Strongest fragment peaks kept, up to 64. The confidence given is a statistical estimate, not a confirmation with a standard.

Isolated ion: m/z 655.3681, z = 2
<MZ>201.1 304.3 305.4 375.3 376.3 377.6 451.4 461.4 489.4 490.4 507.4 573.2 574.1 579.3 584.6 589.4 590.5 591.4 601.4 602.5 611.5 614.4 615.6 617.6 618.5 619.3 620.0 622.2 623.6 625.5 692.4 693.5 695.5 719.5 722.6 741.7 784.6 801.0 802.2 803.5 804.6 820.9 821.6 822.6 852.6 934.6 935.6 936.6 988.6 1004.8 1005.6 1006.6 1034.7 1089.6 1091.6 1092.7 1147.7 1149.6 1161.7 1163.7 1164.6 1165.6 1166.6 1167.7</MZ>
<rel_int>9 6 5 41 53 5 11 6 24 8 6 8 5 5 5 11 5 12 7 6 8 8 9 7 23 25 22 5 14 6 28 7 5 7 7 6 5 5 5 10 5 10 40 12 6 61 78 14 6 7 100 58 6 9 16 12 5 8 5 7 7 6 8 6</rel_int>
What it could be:
* [iTRAQ8plex]-AIETTDVTR, 99%
Calculated monoisotopic mass: 1308.7192 Da; Mass error: +1.9 ppm; Share of listed intensity explained: 46%; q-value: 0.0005; Measured neutral mass: 1308.722 Da; Order not fixed by the main ion series: T5-D6, T8-R9
Peak labels:
  375.3 y3
  376.3 b1
  461.4 a2
  489.4 b2
  591.4 y5
  601.4 b3-17
  618.5 b3
  692.4 y6
  693.5 y6 iso1
  719.5 b4
  803.5 y7-18
  804.6 y7-18 iso1
  821.6 y7
  822.6 y7 iso1
  934.6 y8
  935.6 b6
  936.6 b6 iso1
  1034.7 b7

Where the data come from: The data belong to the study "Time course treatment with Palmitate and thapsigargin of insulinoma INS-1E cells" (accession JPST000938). Sample species: Rattus rattus. Conditions of this sample: material: INS-1E insulinoma cells; strain: INS-1E. Digest: trypsin. Acquisition details: instrument LTQ Orbitrap Velos, fragmentation CID. Fragment m/z values are accurate only to about 0.5.